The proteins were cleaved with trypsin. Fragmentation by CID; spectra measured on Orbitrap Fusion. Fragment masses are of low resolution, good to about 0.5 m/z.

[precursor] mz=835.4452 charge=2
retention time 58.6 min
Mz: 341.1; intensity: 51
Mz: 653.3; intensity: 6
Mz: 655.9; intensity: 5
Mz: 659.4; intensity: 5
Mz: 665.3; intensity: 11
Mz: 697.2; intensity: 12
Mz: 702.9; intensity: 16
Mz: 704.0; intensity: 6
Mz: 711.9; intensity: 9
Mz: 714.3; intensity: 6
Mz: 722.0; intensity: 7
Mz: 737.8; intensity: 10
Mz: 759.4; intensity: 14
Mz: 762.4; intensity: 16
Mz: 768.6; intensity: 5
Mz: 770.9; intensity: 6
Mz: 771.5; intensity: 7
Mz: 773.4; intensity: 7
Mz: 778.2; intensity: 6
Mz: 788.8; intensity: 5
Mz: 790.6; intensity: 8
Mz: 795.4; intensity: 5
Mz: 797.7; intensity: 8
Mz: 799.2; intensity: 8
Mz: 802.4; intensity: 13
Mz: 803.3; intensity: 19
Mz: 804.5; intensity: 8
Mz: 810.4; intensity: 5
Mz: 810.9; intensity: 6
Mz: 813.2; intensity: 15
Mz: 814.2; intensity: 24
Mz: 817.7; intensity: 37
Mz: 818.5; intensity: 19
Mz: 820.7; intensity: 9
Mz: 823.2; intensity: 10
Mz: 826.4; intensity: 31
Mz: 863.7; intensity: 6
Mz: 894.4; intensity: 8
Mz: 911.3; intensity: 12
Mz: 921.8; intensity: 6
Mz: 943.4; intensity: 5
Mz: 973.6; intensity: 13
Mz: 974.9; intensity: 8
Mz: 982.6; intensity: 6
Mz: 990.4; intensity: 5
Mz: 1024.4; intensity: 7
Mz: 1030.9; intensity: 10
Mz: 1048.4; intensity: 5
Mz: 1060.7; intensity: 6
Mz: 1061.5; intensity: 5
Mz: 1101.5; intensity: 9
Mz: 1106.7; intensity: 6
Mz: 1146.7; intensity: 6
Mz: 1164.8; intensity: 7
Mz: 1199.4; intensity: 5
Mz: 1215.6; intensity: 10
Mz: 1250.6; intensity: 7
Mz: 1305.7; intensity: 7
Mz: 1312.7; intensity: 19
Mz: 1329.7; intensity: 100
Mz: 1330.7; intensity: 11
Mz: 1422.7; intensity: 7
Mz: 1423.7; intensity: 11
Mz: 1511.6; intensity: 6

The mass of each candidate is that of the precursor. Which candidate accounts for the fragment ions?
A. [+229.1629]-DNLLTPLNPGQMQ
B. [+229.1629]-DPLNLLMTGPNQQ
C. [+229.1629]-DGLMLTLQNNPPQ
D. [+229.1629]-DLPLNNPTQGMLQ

C: [+229.1629]-DGLMLTLQNNPPQ. Matched b and y ions: 0 for A, 0 for B, 10 for C and 0 for D.

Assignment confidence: 99%
Peak assignments:
- 341.1: y3
- 697.2: y6
- 810.4: y7
- 911.3: y8
- 1024.4: y9
- 759.4: b5
- 973.6: b7
- 1101.5: b8
- 1215.6: b9
- 1329.7: b10
- 894.4: y8-NH3
- 1250.6: y11-H2O
- 1312.7: b10-NH3
- 826.4: precursor-H2O²⁺
- 1330.7: b10 isotope